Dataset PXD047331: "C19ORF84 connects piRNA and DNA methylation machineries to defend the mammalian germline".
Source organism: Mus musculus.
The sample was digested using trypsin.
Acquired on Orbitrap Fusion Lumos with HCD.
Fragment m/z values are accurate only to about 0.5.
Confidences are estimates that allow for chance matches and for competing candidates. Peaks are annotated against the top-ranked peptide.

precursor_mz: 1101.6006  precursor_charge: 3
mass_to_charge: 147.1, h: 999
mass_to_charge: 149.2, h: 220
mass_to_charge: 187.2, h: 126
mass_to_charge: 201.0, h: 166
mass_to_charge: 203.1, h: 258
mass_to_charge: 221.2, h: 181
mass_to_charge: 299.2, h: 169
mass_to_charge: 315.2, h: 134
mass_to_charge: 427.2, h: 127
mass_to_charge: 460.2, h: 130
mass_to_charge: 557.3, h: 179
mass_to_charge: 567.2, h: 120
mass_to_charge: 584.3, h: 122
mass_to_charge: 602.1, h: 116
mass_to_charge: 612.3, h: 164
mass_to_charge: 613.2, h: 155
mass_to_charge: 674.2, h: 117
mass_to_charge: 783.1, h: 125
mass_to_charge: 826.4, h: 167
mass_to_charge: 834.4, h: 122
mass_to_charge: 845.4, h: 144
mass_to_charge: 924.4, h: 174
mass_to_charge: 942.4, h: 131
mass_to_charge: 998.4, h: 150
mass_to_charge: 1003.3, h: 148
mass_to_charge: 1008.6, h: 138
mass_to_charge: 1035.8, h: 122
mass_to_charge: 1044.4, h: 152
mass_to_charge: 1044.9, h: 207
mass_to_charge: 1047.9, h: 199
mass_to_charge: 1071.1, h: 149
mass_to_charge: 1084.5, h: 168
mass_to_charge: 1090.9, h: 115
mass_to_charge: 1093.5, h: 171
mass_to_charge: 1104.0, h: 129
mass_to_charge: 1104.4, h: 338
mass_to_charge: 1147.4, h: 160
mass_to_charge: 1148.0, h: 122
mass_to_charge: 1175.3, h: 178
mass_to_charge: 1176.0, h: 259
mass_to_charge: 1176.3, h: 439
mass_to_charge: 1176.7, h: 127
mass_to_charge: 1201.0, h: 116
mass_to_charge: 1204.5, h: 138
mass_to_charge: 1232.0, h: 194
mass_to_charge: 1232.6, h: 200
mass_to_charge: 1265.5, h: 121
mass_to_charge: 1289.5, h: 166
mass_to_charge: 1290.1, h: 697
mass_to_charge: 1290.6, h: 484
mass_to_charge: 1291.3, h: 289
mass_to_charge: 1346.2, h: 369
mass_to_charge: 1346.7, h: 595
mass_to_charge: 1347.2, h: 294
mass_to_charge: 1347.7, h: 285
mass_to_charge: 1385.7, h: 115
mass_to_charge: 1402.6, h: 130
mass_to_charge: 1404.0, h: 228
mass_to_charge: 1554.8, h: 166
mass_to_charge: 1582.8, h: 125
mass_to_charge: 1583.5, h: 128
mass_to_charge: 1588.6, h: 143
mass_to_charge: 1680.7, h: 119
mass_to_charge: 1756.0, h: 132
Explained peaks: 147.1 y1+; 187.2 y3++; 201.0 b2+; 557.3 y5+; 612.3 b6+; 942.4 y17++; 998.4 y18++; 1104.0 y20++; 1147.4 y21++; 1176.0 y22++; 1232.6 y23++; 1290.1 y24++; 1290.6 b13-NH3+; 1346.7 y25++; 1402.6 y26++ or b14-H2O+; 1554.8 y14+
ID: AELGQLIDLGSPLIQLSPEADKENVDSPLLK
Reliability: 90%
Theoretical neutral mass: 3301.7657 Da | Backbone bonds with an ion: 13 of 30 | Protein: G2 and S phase-expressed protein 1 (Gtse1, Q8R080) | Protein positions: 710-740 | Measured neutral mass: 3301.780 Da